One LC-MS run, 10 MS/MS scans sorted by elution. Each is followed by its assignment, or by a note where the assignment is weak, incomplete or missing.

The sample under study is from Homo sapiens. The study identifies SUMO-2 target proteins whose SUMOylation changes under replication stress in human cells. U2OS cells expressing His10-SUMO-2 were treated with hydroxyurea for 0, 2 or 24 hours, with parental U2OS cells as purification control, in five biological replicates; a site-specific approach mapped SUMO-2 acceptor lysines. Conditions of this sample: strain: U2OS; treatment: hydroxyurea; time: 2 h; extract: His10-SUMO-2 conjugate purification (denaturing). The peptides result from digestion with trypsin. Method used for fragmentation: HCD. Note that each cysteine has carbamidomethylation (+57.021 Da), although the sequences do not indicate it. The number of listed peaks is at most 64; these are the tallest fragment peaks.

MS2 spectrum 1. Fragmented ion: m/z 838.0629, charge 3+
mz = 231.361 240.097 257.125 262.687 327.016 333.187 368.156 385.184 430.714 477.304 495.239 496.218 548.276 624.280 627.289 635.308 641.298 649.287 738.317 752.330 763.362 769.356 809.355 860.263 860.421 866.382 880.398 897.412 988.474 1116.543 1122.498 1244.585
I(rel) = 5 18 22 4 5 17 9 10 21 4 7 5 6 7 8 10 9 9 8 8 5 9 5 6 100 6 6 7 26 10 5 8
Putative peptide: QQQQQQQQNQQQQPQSSQGTR isolated at M+1, probability 0.90
Precursor neutral mass: 2511.167 Da (M+1 peak)
Peak labels: {"y3 +GTR": 333.187, "y5 +SQ": 548.276, "y6 +S": 635.308, "y7 +Q": 763.362, "y8 +P": 860.421, "y8++": 430.714, "y9 +Q": 988.474, "y10 +Q": 1116.543, "y11 +Q": 1244.585, "b2 +QQ": 257.125, "b3 +Q": 385.184, "b5 +QQ": 641.298, "b6 +Q": 769.356, "b7 +Q": 897.412, "b2-NH3": 240.097, "b3-NH3": 368.156, "b4-H2O": 495.239, "b4-NH3": 496.218, "b5-NH3": 624.280, "b6-NH3": 752.330, "b7-NH3": 880.398, "b9-NH3": 1122.498}

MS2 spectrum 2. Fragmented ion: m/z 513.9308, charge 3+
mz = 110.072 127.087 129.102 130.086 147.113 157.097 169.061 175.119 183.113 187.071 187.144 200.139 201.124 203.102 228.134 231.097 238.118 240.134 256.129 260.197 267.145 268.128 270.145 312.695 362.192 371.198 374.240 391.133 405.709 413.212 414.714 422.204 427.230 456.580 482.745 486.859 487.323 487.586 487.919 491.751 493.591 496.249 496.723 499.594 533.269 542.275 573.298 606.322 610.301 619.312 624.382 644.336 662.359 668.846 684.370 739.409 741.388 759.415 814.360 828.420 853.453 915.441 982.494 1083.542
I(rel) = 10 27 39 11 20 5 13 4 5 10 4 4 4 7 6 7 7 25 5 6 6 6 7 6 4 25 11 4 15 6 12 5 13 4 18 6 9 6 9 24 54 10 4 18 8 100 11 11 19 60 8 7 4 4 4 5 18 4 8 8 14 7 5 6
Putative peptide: [Carbamyl]-EGVKTENDHINLK, probability 0.98
Precursor neutral mass: 1538.771 Da
Peak labels: {"y1 +K": 147.113, "y2 +L": 260.197, "y3 +N": 374.240, "y4 +I": 487.323, "y5 +H": 624.382, "y5++": 312.695, "y6 +D": 739.409, "y7 +N": 853.453, "y7++": 427.230, "y8 +E": 982.494, "y8++": 491.751, "y9 +T": 1083.542, "y9++": 542.275, "y10++ +K": 606.322, "y12++ +GV": 684.370, "y12+++": 456.580, "y1-H2O": 129.102, "y1-NH3": 130.086, "y8-H2O++": 482.745, "y9-H2O++": 533.269, "immonium H": 110.072}

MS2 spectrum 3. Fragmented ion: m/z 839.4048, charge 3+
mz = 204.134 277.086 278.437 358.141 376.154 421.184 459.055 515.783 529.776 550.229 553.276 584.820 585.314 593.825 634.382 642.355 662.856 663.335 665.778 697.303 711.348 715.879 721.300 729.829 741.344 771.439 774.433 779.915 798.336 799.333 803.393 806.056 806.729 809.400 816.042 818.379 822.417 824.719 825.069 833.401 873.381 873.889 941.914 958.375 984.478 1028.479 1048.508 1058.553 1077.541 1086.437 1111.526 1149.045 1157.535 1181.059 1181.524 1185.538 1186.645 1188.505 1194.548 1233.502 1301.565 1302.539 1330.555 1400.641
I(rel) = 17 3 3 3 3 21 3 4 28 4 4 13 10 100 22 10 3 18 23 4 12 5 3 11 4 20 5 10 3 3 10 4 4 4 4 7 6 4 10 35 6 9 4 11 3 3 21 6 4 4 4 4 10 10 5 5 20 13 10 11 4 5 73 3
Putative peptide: RHQLVHTGEKPFQCTFEGCGK, probability 0.99
Precursor neutral mass: 2515.193 Da
Peak labels: {"y2 +GK": 204.134, "y4 +GC": 421.184, "y5 +E": 550.229, "y6 +F": 697.303, "y7 +T": 798.336, "y8 +C": 958.375, "y9 +Q": 1086.437, "y10 +F": 1233.502, "y11 +P": 1330.555, "y11++": 665.778, "y12++ +K": 729.829, "y15++ +TGE": 873.381, "y16++ +H": 941.914, "b5": 634.382, "b6 +H": 771.439, "b9 +TGE": 1058.553, "b9++": 529.776, "b10 +K": 1186.645, "b10++": 593.825, "b11++ +P": 642.355, "b12++ +F": 715.879, "b13++ +Q": 779.915, "b17++": 1048.508, "b20++ +GCG": 1185.538, "b10-H2O++": 584.820, "b10-NH3++": 585.314, "precursor-H2O+++": 833.401, "y15++ isotope": 873.889}

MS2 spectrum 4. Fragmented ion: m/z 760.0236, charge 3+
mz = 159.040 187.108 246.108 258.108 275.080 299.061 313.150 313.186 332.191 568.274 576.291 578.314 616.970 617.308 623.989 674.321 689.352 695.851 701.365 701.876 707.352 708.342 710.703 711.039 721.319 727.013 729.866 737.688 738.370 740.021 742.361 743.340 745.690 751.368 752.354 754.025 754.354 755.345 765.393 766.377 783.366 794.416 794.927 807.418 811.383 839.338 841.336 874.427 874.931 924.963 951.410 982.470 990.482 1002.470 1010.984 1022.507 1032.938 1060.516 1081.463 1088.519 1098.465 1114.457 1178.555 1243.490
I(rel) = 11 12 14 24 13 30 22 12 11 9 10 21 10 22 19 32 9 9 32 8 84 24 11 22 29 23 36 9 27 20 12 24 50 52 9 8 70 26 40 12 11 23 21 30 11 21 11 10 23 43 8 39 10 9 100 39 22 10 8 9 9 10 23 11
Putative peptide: [Carbamyl]-DVGDTCSVGKKDEEQAALGQK, probability 0.99
Precursor neutral mass: 2277.049 Da
Peak labels: {"y3 +GQK": 332.191, "y10": 1088.519, "y13++ +GKK": 701.365, "y15++ +SV": 794.416, "y16++ +C": 874.427, "y17++ +T": 924.963, "y18++ +D": 982.470, "y19++ +G": 1010.984, "y19+++": 674.321, "y20++ +V": 1060.516, "b1 +[Carbamyl]-D": 159.040, "b2 +V": 258.108, "precursor-H2O+++": 754.025, "precursor-NH3+++": 754.354, "int AALG": 313.186}

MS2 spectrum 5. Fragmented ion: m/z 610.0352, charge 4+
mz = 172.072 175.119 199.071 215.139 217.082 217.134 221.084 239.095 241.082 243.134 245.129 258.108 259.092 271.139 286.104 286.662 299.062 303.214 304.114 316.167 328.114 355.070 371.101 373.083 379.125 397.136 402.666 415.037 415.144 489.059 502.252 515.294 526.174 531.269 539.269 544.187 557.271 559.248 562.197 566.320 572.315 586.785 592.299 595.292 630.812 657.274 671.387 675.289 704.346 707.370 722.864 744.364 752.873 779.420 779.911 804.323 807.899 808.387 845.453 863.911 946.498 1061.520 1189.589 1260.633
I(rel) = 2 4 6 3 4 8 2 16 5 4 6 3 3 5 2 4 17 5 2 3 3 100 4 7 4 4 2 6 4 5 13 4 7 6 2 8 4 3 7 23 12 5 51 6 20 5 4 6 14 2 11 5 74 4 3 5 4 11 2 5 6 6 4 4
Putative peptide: EESSELEQPFAQDTSSVGPDRK isolated at M+1, probability 0.90
Precursor neutral mass: 2436.112 Da (M+1 peak)
Peak labels: {"y2 +RK": 303.214, "y4 +PD": 515.294, "y5 +G": 572.315, "y5++": 286.662, "y6 +V": 671.387, "y8 +SS": 845.453, "y9 +T": 946.498, "y9+++": 316.167, "y10 +D": 1061.520, "y10++": 531.269, "y11 +Q": 1189.589, "y11++": 595.292, "y12 +A": 1260.633, "y12++": 630.812, "y13++ +F": 704.346, "y14++ +P": 752.873, "y14+++": 502.252, "b2 +EE": 259.092, "b5 +SSE": 562.197, "b6 +L": 675.289, "b7 +E": 804.323, "y11-NH3++": 586.785, "y14-NH3++": 744.364, "y15-H2O++": 807.899, "y15-NH3++": 808.387, "b2-H2O": 241.082, "b3-H2O": 328.114, "b4-H2O": 415.144, "b5-H2O": 544.187, "b6-H2O": 657.274, "int ES-H2O": 199.071, "int EL-CO": 215.139, "int ES": 217.082, "int PF-CO": 217.134, "int EL": 243.134, "int PF": 245.129, "int EQ": 258.108, "int ESS-H2O": 286.104, "int ESS": 304.114, "int PFAQD": 559.248}

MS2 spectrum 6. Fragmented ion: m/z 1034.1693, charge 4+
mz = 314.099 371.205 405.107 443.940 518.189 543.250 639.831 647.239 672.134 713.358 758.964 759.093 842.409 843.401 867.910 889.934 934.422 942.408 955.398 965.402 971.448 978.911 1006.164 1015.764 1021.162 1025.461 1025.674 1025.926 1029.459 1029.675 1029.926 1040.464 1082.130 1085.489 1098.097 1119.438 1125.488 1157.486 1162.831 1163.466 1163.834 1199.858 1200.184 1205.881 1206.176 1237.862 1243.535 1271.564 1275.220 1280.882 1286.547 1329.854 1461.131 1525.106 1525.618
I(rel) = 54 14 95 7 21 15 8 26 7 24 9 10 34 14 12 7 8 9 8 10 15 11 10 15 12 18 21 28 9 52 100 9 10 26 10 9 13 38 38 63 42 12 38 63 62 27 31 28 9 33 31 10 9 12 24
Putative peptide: DCELENQEAHEQDGN[Deamidated]DELKDSEEFGENEEENVHSK, probability 0.30; DCELEN[Deamidated]QEAHEQDGNDELKDSEEFGENEEENVHSK, probability 0.20; DCELENQEAHEQ[Deamidated]DGNDELKDSEEFGENEEENVHSK, probability 0.15; DCELENQ[Deamidated]EAHEQDGNDELKDSEEFGENEEENVHSK, probability 0.15
Same sequence; the site is what is uncertain.
Precursor neutral mass: 4132.648 Da
Peak labels for the first candidate: {"y3 +HSK": 371.205, "y6 +ENV": 713.358, "y7 +E": 842.409, "y8 +E": 971.448, "y9 +N": 1085.489, "y9++": 543.250, "y11 +GE": 1271.564, "y26+++": 1015.764, "y31+++": 1206.176, "b3 +DCE": 405.107, "b4 +L": 518.189, "b5 +E": 647.239, "b26++": 1525.106, "b28+++ +NE": 1098.097, "b34+++": 1329.854, "b19-H2O++": 1119.438, "precursor-H2O++++": 1029.675, "precursor-NH3++++": 1029.926, "b26++ isotope": 1525.618}

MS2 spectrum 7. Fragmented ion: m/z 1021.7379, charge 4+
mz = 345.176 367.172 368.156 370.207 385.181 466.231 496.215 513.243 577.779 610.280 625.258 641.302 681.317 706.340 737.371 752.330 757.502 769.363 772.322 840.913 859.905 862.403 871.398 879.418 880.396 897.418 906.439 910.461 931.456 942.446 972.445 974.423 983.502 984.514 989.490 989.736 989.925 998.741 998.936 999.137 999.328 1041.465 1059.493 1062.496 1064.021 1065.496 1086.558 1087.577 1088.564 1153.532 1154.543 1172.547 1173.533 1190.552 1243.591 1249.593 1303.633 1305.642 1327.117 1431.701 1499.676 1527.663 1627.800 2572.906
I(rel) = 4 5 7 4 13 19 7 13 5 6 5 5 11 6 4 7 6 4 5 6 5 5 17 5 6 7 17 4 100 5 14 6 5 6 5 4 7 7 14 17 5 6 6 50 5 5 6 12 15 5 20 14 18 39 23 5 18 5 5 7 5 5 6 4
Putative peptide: TQHEEFVTSLAQQQQQQQQQQQQLQMPQMEAEVK isolated at M+1, probability 0.50; TQHEEFVTSLAQQQQQQQQQ[Deamidated]QQQLQMPQMEAEVK, probability 0.05; TQHEEFVTSLAQQQQQQQQ[Deamidated]QQQQLQMPQMEAEVK, probability 0.05; TQHEEFVTSLAQQQQQQQ[Deamidated]QQQQQLQMPQMEAEVK, probability 0.05
Precursor neutral mass: 4082.922 Da (M+1 peak)
Peak labels for the first candidate: {"y6": 706.340, "y8 +PQ": 931.456, "y8++": 466.231, "y9 +M": 1062.496, "y10 +Q": 1190.552, "y11 +L": 1303.633, "y12 +Q": 1431.701, "b3 +TQH": 367.172, "b4 +E": 496.215, "b5 +E": 625.258, "b6 +F": 772.322, "b7 +V": 871.398, "b8 +T": 972.445, "b9 +S": 1059.493, "b10 +L": 1172.547, "b11 +A": 1243.591, "b16++": 942.446, "y10-NH3": 1173.533, "b9-H2O": 1041.465, "b10-H2O": 1154.543, "b10-H2O++": 577.779, "int QQL": 370.207, "int QQQ": 385.181, "int QQQQ": 513.243}

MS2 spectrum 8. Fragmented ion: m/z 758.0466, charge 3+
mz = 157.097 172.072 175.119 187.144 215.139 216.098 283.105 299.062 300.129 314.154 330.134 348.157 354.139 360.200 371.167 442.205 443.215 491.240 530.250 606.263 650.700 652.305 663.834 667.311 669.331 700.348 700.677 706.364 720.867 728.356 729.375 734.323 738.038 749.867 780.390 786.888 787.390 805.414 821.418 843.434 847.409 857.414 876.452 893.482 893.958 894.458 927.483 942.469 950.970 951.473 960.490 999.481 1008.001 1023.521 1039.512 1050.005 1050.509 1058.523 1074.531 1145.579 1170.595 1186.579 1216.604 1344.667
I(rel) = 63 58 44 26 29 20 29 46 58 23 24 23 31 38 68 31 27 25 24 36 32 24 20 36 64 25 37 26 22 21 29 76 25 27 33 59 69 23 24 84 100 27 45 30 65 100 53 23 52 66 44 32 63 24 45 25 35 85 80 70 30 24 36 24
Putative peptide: [Carbamyl]-LTNNTLDQEGHIILHSMHR, probability 0.99
Precursor neutral mass: 2271.118 Da
Peak labels: {"y1 +R": 175.119, "y3 +MH": 443.215, "y4 +S": 530.250, "y5 +H": 667.311, "y6 +L": 780.390, "y7 +I": 893.482, "y12++": 729.375, "y13++ +D": 786.888, "y14++ +L": 843.434, "y15++ +T": 893.958, "y16++ +N": 950.970, "y17++ +N": 1008.001, "y18++ +T": 1058.523, "b1 +[Carbamyl]-L": 157.097, "y7-NH3": 876.452, "y12-NH3++": 720.867, "y16-NH3++": 942.469, "y17-NH3++": 999.481, "y18-NH3++": 1050.005, "y13++ isotope": 787.390, "y15++ isotope": 894.458, "y16++ isotope": 951.473, "y18-NH3++ isotope": 1050.509}

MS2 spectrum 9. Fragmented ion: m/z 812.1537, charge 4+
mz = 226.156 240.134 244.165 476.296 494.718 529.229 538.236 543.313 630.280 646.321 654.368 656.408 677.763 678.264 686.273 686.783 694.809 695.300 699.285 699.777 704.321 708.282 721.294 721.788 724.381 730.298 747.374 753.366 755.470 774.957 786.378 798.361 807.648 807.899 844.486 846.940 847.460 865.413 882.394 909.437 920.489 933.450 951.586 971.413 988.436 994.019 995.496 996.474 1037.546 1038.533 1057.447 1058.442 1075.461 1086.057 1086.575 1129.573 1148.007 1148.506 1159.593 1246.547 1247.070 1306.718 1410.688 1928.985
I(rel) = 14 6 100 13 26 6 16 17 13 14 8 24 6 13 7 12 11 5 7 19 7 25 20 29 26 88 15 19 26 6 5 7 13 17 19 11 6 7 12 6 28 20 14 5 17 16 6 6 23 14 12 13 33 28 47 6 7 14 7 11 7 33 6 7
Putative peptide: [Carbamyl]-RKLDDDSDSPSFFEEKPEEPVVLALDPK, probability 0.90
Precursor neutral mass: 3244.586 Da
Peak labels: {"y2 +PK": 244.165, "y5 +ALD": 543.313, "y6 +L": 656.408, "y7 +V": 755.470, "y9 +PV": 951.586, "y9++": 476.296, "y12 +PEE": 1306.718, "y15++ +EEK": 846.940, "y16++ +F": 920.489, "y17++ +F": 994.019, "y18++ +S": 1037.546, "y19++ +P": 1086.057, "y19+++": 724.381, "y20++ +S": 1129.573, "b6": 786.378, "b8 +SD": 988.436, "b8++": 494.718, "b9 +S": 1075.461, "b9++": 538.236, "b11++ +PS": 630.280, "b19++": 1148.007, "y2-H2O": 226.156, "b8-NH3": 971.413, "b9-H2O": 1057.447, "b9-NH3": 1058.442, "b9-H2O++": 529.229, "b12-H2O++": 694.809, "b12-NH3++": 695.300, "precursor-H2O++++": 807.648, "precursor-NH3++++": 807.899, "b19++ isotope": 1148.506}

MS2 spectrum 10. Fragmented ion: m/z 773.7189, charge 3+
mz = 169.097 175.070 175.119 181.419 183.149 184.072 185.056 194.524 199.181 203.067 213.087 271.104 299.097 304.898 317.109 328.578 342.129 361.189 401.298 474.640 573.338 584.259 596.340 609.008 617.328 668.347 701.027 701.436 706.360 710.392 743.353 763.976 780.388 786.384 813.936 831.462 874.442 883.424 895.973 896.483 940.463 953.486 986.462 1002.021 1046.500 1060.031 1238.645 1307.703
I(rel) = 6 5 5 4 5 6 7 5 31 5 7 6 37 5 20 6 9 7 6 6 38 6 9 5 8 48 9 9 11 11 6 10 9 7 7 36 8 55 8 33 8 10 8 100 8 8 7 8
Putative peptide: N[Deamidated]SNPDEIEIDFETLKPSTLR, probability 0.90; NSN[Deamidated]PDEIEIDFETLKPSTLR, probability 0.10
Same sequence; the site is what is uncertain.
Precursor neutral mass: 2318.135 Da
Peak labels for the first candidate: {"y1 +R": 175.119, "y5": 573.338, "y6 +K": 701.436, "y10++": 596.340, "y12++ +ID": 710.392, "y14++ +IE": 831.462, "y15++ +E": 895.973, "y16++ +D": 953.486, "y17++ +P": 1002.021, "y17+++": 668.347, "y18+++ +N": 706.360, "b2 +N[Deamidated]S": 203.067, "b3 +N": 317.109, "b2-H2O": 185.056, "b3-H2O": 299.097, "a2": 175.070, "int PD": 213.087, "int PDE": 342.129, "int PDEIE": 584.259}